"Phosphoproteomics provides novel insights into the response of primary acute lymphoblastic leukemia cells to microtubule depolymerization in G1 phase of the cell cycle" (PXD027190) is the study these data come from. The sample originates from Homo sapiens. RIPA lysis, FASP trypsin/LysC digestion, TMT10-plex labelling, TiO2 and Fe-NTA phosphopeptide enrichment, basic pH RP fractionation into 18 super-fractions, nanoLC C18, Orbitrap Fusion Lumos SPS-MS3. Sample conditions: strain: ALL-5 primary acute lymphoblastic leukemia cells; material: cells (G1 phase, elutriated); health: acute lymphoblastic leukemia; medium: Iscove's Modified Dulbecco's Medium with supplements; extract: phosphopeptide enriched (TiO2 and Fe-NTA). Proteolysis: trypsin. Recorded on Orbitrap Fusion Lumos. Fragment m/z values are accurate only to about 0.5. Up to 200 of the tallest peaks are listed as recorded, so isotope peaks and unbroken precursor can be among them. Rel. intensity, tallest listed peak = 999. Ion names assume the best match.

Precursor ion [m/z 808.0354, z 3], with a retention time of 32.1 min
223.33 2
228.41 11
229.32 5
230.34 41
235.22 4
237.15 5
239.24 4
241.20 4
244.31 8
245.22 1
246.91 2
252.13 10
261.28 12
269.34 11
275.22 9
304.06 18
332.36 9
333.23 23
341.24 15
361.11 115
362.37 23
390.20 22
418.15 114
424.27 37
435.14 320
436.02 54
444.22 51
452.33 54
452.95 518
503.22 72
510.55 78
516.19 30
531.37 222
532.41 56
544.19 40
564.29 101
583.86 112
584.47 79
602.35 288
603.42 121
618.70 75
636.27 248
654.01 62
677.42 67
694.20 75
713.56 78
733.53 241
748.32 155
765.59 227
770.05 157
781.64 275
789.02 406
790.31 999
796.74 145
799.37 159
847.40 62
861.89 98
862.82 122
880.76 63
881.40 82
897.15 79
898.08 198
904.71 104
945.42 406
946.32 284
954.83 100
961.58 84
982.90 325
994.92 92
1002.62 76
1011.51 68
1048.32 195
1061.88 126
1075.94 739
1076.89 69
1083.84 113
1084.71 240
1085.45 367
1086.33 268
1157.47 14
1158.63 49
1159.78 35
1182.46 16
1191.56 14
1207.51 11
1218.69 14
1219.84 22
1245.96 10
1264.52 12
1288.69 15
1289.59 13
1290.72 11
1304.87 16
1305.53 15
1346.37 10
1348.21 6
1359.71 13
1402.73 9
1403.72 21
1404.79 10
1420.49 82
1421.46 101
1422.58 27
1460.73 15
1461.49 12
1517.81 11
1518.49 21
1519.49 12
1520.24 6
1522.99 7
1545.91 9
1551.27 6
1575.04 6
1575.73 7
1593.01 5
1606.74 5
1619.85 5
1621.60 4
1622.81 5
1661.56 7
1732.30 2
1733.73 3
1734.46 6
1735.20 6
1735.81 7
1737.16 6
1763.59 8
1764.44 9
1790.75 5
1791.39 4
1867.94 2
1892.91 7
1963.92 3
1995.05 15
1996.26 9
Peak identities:
m/z 435.14: y3+ +MER
m/z 564.29: y4+ +E
m/z 677.42: y5+ +I
m/z 748.32: y6+ +A
m/z 510.55: y8++ +DR
m/z 583.86: y9++ +F
m/z 361.11: b1+ +(+229.16)-M
m/z 531.37: b3+ +GL
m/z 602.35: b4+ +A
m/z 733.53: b5+ +M
m/z 790.31: b6+ +G
m/z 847.40: b7+ +G
m/z 424.27: b7++
m/z 961.58: b9+ +GG
m/z 1403.72: b13+
m/z 994.92: b18++
m/z 618.70: y10-H3PO4++
m/z 654.01: y11-H3PO4++
m/z 796.74: y16-H3PO4++
m/z 861.89: y17-H3PO4++
m/z 982.90: y20-H3PO4++
m/z 1158.63: b12-H3PO4+
m/z 881.40: b17-H3PO4++
m/z 945.42: b18-H3PO4++
m/z 1075.94: b20-H3PO4++
m/z 333.23: a1+
m/z 390.20: a2+
m/z 503.22: a3+
m/z 418.15: b2+ or y3-NH3+
m/z 452.95: y7++ or b8++
m/z 904.71: y7+ or b8+
m/z 1420.49: b14-H3PO4+ or y13-H3PO4+
m/z 436.02: y3+ isotope
m/z 532.41: b3+ isotope
m/z 603.42: b4+ isotope
m/z 1159.78: b12-H3PO4+ isotope
m/z 1404.79: b13+ isotope
Possible identities: {"(+229.16)-MGLAMGGGGGAS(+79.97)FDRAIEMER": "99%"}
Chemical formula: C94[13C]4H162N28[15N]O34PS3
Precursor mass error: +0.0 ppm
Explained intensity: 55%
Protein: Heterogeneous nuclear ribonucleoprotein M (HNRNPM, P52272)
Residues: 607-627
Observed mass: 2421.084 Da
Order not fixed by the main ion series: G2-L3, G10-S12, D14-R15, M19-R21